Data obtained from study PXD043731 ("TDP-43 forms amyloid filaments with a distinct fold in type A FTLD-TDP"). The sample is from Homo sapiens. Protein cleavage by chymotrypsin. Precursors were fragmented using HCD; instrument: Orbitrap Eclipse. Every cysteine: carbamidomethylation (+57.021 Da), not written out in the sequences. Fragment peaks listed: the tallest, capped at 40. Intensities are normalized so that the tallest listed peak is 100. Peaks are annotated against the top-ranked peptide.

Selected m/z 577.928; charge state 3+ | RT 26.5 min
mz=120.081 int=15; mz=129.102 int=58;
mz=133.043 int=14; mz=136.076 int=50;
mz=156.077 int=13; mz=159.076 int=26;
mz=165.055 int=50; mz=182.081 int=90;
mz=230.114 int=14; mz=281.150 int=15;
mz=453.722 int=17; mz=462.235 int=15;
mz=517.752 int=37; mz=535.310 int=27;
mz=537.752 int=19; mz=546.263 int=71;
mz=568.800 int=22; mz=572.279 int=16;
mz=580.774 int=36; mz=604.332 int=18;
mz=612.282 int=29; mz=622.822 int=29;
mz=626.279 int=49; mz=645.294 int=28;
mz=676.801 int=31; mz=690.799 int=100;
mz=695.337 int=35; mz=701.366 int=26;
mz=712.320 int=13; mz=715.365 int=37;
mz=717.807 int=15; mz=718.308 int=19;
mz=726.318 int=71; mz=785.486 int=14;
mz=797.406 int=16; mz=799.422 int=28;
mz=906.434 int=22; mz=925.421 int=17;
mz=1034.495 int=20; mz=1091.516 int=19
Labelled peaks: 182.081 -> y1 | 281.150 -> y2 | 535.310 -> b4 | 695.337 -> b5 | 906.434 -> b7 | 453.722 -> b7++ | 1034.495 -> b8 | 517.752 -> b8++ | 1091.516 -> b9 | 546.263 -> b9++ | 626.279 -> b10++ | 690.799 -> b11++ | 726.318 -> b12++ | 537.752 -> b9-NH3++ | 717.807 -> b12-NH3++ | 133.043 -> imm. C(cam) | 136.076 -> imm. Y | 718.308 -> b12-NH3++ 13C
Assignment: HRIQCPNQGCEAVY (confidence 0.99)
Modifications: only the fixed ones
Theoretical neutral mass: 1730.7617 Da
Share of listed intensity explained: 56%
Bonds covered: 9 of 13
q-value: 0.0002
Source protein: Zinc finger protein 512 (ZNF512, Q96ME7)
Position in protein: 404-417